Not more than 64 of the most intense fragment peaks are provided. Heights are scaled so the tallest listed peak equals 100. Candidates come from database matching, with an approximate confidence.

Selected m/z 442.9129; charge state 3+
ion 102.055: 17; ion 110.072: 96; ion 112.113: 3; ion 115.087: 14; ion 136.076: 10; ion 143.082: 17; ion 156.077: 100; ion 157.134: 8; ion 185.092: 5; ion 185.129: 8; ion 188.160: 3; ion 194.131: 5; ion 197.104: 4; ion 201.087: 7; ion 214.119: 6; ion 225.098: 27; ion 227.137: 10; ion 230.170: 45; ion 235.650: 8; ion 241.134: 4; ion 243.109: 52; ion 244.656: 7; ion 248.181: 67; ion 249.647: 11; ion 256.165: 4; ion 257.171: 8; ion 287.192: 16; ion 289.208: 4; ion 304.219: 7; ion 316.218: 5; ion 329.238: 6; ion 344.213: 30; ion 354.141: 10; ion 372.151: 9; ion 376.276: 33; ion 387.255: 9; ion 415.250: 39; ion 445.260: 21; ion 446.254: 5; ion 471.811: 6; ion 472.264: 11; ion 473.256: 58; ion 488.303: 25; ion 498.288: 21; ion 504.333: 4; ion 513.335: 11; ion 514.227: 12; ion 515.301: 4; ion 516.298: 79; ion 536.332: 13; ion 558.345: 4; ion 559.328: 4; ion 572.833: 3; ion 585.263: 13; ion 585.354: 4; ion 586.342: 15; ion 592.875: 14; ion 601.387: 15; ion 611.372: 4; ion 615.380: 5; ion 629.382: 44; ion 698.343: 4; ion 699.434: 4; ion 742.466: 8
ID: (+229.16)-GQTLLAAAESH (99%)
Molecular formula: C54[13C]4H96N15[15N]O19 | Precursor mass error: +2.0 ppm | Share of listed intensity explained: 63% | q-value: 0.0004 | Organism: Bos taurus | Measured neutral mass: 1325.717 Da | Order not shown by the fragments: none
Annotated peaks: 102.055 is imm E; 110.072 is imm H; 115.087 is int AA-CO; 143.082 is int AA; 156.077 is y1+; 157.134 is int LA-CO; 185.129 is int LA; 201.087 is int AE; 214.119 is int AAA; 225.098 is y2-H2O+; 230.170 is cleaved tag; 243.109 is y2+; 256.165 is int LAA; 287.192 is b1+; 354.141 is y3-H2O+; 372.151 is y3+; 387.255 is a2+; 415.250 is b2+; 488.303 is a3+; 498.288 is b3-H2O+; 514.227 is y5+; 516.298 is b3+; 585.263 is y6+; 601.387 is a4+; 611.372 is b4-H2O+; 629.382 is b4+; 698.343 is y7+; 742.466 is b5+

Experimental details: Sample organism: Bos taurus. Sample details: material: serum. Digestion enzyme: trypsin. Instrument = Q Exactive.